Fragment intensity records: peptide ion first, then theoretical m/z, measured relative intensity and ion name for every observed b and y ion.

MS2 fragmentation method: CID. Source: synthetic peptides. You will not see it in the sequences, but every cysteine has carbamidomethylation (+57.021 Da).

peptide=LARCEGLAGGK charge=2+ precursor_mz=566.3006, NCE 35
185.128, 0.02 (b2)
204.134, 0.15 (y2)
223.142, 0.01 (y5^2)
261.156, 0.49 (y3)
316.174, 0.01 (y7^2)
332.193, 0.42 (y4)
341.230, 0.14 (b3)
344.166, 0.01 (b6^2)
396.189, 0.01 (y8^2)
400.708, 0.02 (b7^2)
436.226, 0.04 (b8^2)
445.277, 0.11 (y5)
474.240, 0.15 (y9^2)
493.248, 0.03 (b10^2)
501.260, 0.08 (b4)
502.298, 0.44 (y6)
509.759, 0.14 (y10^2)
630.303, 0.41 (b5)
631.341, 0.16 (y7)
687.324, 0.16 (b6)
791.372, 0.29 (y8)
800.408, 0.73 (b7)
871.445, 1.00 (b8)
928.467, 0.57 (b9)
947.473, 0.05 (y9)
985.488, 0.56 (b10)
1018.510, 0.01 (y10)

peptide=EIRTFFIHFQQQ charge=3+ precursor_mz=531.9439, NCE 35
147.076, 0.01 (y1)
200.121, 0.01 (b3^2)
243.134, 0.01 (b2)
275.135, 0.04 (y2)
324.179, 0.01 (b5^2)
344.164, 0.01 (y5^2)
397.713, 0.01 (b6^2)
399.235, 0.01 (b3)
403.194, 0.01 (y3)
454.255, 0.01 (b7^2)
474.240, 0.02 (y7^2)
500.283, 0.01 (b4)
522.785, 0.05 (b8^2)
547.775, 0.01 (y8^2)
550.262, 0.01 (y4)
596.319, 0.01 (b9^2)
598.298, 0.01 (y9^2)
647.351, 0.01 (b5)
660.348, 0.24 (b10^2)
676.349, 0.01 (y10^2)
687.321, 0.01 (y5)
724.378, 1.00 (b11^2)
732.891, 0.05 (y11^2)
794.420, 0.01 (b6)
800.405, 0.01 (y6)
907.504, 0.01 (b7)
947.473, 0.01 (y7)
1044.562, 0.01 (b8)
1191.631, 0.01 (b9)
1319.690, 0.01 (b10)

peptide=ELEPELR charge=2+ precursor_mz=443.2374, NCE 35
175.119, 0.09 (y1)
243.134, 0.03 (b2)
257.653, 0.28 (y4^2)
288.203, 0.05 (y2)
322.174, 0.03 (y5^2)
372.177, 0.05 (b3)
378.716, 0.01 (y6^2)
417.246, 0.02 (y3)
469.229, 0.01 (b4)
514.298, 1.00 (y4)
598.272, 0.01 (b5)
643.341, 0.09 (y5)
711.356, 0.01 (b6)

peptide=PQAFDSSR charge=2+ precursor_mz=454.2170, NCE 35
175.119, 0.02 (y1)
226.119, 0.36 (b2)
262.151, 0.05 (y2)
297.156, 0.18 (b3)
306.143, 0.01 (y5^2)
341.661, 0.01 (y6^2)
349.183, 0.26 (y3)
405.691, 0.05 (y7^2)
464.210, 0.08 (y4)
559.251, 0.18 (b5)
611.278, 0.24 (y5)
646.283, 0.02 (b6)
682.315, 1.00 (y6)
733.315, 0.01 (b7)
810.374, 0.11 (y7)

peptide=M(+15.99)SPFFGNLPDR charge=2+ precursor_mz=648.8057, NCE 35
235.075, 0.09 (b2)
290.146, 0.01 (y2)
332.127, 0.02 (b3)
387.199, 0.46 (y3)
409.711, 0.01 (y7^2)
479.196, 0.08 (b4)
483.246, 0.01 (y8^2)
500.283, 0.12 (y4)
531.772, 1.00 (y9^2)
575.288, 0.03 (y10^2)
614.326, 0.13 (y5)
626.264, 0.24 (b5)
671.347, 0.36 (y6)
683.286, 0.03 (b6)
797.329, 0.06 (b7)
818.416, 0.25 (y7)
910.413, 0.26 (b8)
965.484, 0.07 (y8)
1007.466, 0.01 (b9)
1062.537, 0.63 (y9)
1122.492, 0.05 (b10)
1149.569, 0.02 (y10)

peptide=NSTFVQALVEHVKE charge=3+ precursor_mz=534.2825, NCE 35
188.116, 0.01 (y3^2)
202.082, 0.07 (b2)
276.155, 0.04 (y2)
303.130, 0.03 (b3)
321.166, 0.02 (y5^2)
370.701, 0.05 (y6^2)
375.224, 0.07 (y3)
427.243, 0.06 (y7^2)
450.198, 0.04 (b4)
512.283, 0.42 (y4)
526.790, 0.07 (y9^2)
549.267, 0.01 (b5)
576.325, 0.28 (y10^2)
641.325, 0.09 (y5)
649.859, 0.68 (y11^2)
663.346, 0.02 (b12^2)
677.325, 0.08 (b6)
700.383, 1.00 (y12^2)
727.394, 0.18 (b13^2)
740.394, 0.05 (y6)
743.899, 0.10 (y13^2)
748.362, 0.16 (b7)
853.478, 0.02 (y7)
861.446, 0.01 (b8)
924.515, 0.01 (y8)
1325.685, 0.01 (b12)

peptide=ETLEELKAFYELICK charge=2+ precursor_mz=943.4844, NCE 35
307.143, 0.15 (y2)
344.182, 0.01 (b3)
420.228, 0.08 (y3)
422.227, 0.01 (b7^2)
473.224, 0.03 (b4)
522.265, 0.01 (y8^2)
531.279, 0.01 (b9^2)
533.312, 0.13 (y4)
586.313, 0.03 (y9^2)
602.267, 0.06 (b5)
612.811, 0.01 (b10^2)
642.855, 0.03 (y10^2)
662.354, 0.11 (y5)
677.332, 0.03 (b11^2)
707.376, 0.03 (y11^2)
715.351, 0.12 (b6)
733.874, 0.02 (b12^2)
771.897, 0.08 (y12^2)
790.416, 0.01 (b13^2)
825.417, 0.23 (y6)
828.439, 0.13 (y13^2)
843.446, 0.06 (b7)
870.432, 0.04 (b14^2)
878.963, 0.15 (y14^2)
914.483, 0.19 (b8)
972.486, 0.39 (y7)
1043.523, 1.00 (y8)
1061.551, 0.12 (b9)
1171.618, 0.55 (y9)
1224.615, 0.08 (b10)
1284.702, 0.30 (y10)
1353.657, 0.14 (b11)
1413.745, 0.15 (y11)
1466.741, 0.15 (b12)
1542.787, 0.06 (y12)
1579.825, 0.25 (b13)
1655.871, 0.02 (y13)
1739.856, 0.04 (b14)

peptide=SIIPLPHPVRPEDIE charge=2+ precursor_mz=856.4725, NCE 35
261.145, 0.01 (y2)
314.207, 0.02 (b3)
376.171, 0.01 (y3)
411.260, 0.03 (b4)
428.258, 0.01 (b8^2)
429.222, 0.01 (y7^2)
477.748, 0.01 (y8^2)
477.792, 0.01 (b9^2)
505.214, 0.01 (y4)
524.344, 0.02 (b5)
546.278, 0.02 (y9^2)
594.804, 0.28 (y10^2)
602.267, 0.04 (y5)
604.369, 0.01 (b11^2)
621.397, 0.01 (b6)
651.346, 0.01 (y11^2)
668.890, 0.02 (b12^2)
699.872, 1.00 (y12^2)
726.404, 0.18 (b13^2)
756.414, 0.21 (y13^2)
758.368, 0.16 (y6)
758.456, 0.16 (b7)
782.946, 0.23 (b14^2)
857.436, 0.01 (y7)
954.489, 0.41 (y8)
954.577, 0.41 (b9)
1091.548, 0.04 (y9)
1110.678, 0.07 (b10)
1188.601, 0.34 (y10)
1207.731, 0.01 (b11)
1301.685, 0.02 (y11)
1336.774, 0.01 (b12)
1398.738, 0.22 (y12)
1451.801, 0.01 (b13)
1511.822, 0.01 (y13)
1564.885, 0.01 (b14)

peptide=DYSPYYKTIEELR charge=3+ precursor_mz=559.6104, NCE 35
175.119, 0.01 (y1)
209.126, 0.01 (y3^2)
273.648, 0.01 (y4^2)
279.098, 0.21 (b2)
288.203, 0.03 (y2)
330.190, 0.02 (y5^2)
366.130, 0.16 (b3)
380.714, 0.01 (y6^2)
417.246, 0.04 (y3)
444.761, 0.02 (y7^2)
459.206, 0.02 (b7^2)
509.729, 0.02 (b8^2)
526.293, 0.05 (y8^2)
546.288, 0.21 (y4)
566.271, 0.01 (b9^2)
607.824, 0.07 (y9^2)
626.246, 0.02 (b5)
630.793, 0.02 (b10^2)
656.351, 1.00 (y10^2)
659.372, 0.04 (y5)
695.314, 0.02 (b11^2)
699.867, 0.77 (y11^2)
760.420, 0.02 (y6)
781.398, 0.01 (y12^2)
789.309, 0.01 (b6)
888.515, 0.01 (y7)
917.404, 0.01 (b7)
1018.452, 0.01 (b8)
1051.578, 0.01 (y8)
1131.536, 0.01 (b9)
1260.578, 0.01 (b10)
1398.726, 0.01 (y11)

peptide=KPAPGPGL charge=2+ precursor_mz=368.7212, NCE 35
132.102, 0.05 (y1)
189.123, 0.01 (y2)
226.137, 0.59 (b5^2)
226.155, 0.59 (b2)
274.663, 0.04 (b6^2)
286.176, 0.14 (y3)
297.192, 0.80 (b3)
303.174, 0.08 (b7^2)
343.198, 0.05 (y4)
394.245, 0.03 (b4)
440.250, 1.00 (y5)
451.266, 0.21 (b5)
511.287, 0.59 (y6)
548.319, 0.01 (b6)
605.341, 0.23 (b7)
608.340, 0.01 (y7)

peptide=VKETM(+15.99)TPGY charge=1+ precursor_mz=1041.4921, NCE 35
336.155, 0.16 (y3)
437.203, 0.06 (y4)
458.261, 0.07 (b4)
605.296, 0.17 (b5)
685.286, 0.12 (y6)
706.344, 1.00 (b6)
803.397, 0.02 (b7)
814.329, 0.06 (y7)
860.418, 0.26 (b8)
942.424, 0.03 (y8)